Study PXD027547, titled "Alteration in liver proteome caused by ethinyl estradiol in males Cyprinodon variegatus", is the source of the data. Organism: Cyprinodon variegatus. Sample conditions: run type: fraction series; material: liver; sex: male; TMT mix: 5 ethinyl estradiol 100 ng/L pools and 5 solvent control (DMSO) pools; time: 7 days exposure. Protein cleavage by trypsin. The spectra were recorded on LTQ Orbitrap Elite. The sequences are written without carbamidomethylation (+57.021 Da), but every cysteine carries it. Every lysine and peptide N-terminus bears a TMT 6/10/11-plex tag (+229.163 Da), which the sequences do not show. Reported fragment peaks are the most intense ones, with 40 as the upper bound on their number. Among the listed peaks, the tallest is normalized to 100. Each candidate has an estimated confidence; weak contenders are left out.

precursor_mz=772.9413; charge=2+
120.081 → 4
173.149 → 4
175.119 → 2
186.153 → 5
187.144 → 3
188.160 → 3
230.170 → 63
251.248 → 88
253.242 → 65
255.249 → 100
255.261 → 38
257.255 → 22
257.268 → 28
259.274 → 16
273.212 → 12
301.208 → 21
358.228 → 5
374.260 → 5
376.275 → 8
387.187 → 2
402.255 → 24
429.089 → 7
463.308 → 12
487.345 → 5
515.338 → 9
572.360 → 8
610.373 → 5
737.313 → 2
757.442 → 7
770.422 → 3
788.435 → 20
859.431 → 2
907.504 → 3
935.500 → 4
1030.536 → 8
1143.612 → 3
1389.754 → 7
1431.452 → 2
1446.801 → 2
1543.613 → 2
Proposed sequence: ATIGTDFFSK (99%)
Modified residues: only the fixed ones | Chemical formula: C66[13C]8H115N13[15N]2O20 | Monoisotopic mass: 1543.8652 Da | Mass error: +1.8 ppm | Organism: Cyprinodon variegatus | Measured neutral mass: 1543.868 Da | Residues whose order the peaks leave open: T5-D6
Marked peaks: imm F (120.081) | cleaved tag (230.170) | a1 (273.212) | b1 (301.208) | a2 (374.260) | y1 (376.275) | int. IGTD (387.187) | b2 (402.255) | y2 (463.308) | a3 (487.345) | b3 (515.338) | b4 (572.360) | y3 (610.373) | y4 (757.442) | b6-H2O (770.422) | b6 (788.435) | a7 (907.504) | b7 (935.500) | y7 (1030.536) | y8 (1143.612)